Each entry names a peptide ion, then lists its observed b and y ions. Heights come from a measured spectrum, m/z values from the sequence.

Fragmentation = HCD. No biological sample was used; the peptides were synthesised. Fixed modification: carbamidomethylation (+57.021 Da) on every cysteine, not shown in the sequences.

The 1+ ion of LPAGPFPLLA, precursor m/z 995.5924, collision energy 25
211.14 [5] [b2]
339.20 [4] [b4]
413.28 [35] [y4]
436.26 [3] [b5]
560.34 [3] [y5]
583.32 [100] [b6]
657.40 [24] [y6]
680.38 [15] [b7]
714.42 [38] [y7]
785.46 [16] [y8]
793.46 [60] [b8]
882.51 [35] [y9]
906.54 [95] [b9]

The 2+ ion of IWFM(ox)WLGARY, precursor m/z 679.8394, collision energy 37
182.08 [43] [y1]
300.17 [71] [b2]
338.18 [10] [y2]
409.22 [4] [y3]
447.24 [4] [b3]
466.24 [71] [y4]
579.32 [59] [y5]
594.27 [6] [b4]
765.40 [100] [y6]
912.44 [27] [y7]
1059.51 [45] [y8]

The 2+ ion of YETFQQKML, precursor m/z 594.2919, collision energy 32
132.10 [25] [y1]
263.14 [20] [y2]
293.11 [100] [b2]
391.24 [38] [y3]
394.16 [31] [b3]
519.30 [19] [y4]
647.35 [11] [y5]
669.29 [9] [b5]
794.42 [19] [y6]
895.47 [56] [y7]
1024.51 [9] [y8]

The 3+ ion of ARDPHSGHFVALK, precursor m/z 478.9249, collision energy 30
147.11 [22] [y1]
228.15 [3] [b2]
260.20 [8] [y2]
289.15 [6] [b5(2+)]
331.23 [5] [y3]
343.17 [100] [b3]
357.72 [3] [y6(2+)]
429.70 [15] [b8(2+)]
430.30 [3] [y4]
440.23 [2] [b4]
498.27 [15] [y9(2+)]
503.24 [23] [b9(2+)]
546.80 [36] [y10(2+)]
552.77 [21] [b10(2+)]
577.28 [6] [b5]
577.37 [5] [y5]
588.29 [29] [b11(2+)]
644.83 [3] [b12(2+)]
714.43 [3] [y6]
721.34 [3] [b7]
771.45 [5] [y7]
858.48 [16] [y8]

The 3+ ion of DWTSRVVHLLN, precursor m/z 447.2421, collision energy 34
133.06 [100] [y1]
246.14 [43] [y2]
302.11 [34] [b2]
347.72 [1] [y6(2+)]
359.23 [4] [y3]
373.19 [2] [b6(2+)]
469.28 [11] [y8(2+)]
491.25 [52] [b8(2+)]
496.29 [9] [y4]
519.81 [79] [y9(2+)]
547.79 [8] [b9(2+)]
595.36 [2] [y5]
604.33 [3] [b10(2+)]
612.85 [4] [y10(2+)]
646.29 [3] [b5]
745.36 [4] [b6]
844.43 [24] [b7]
981.49 [7] [b8]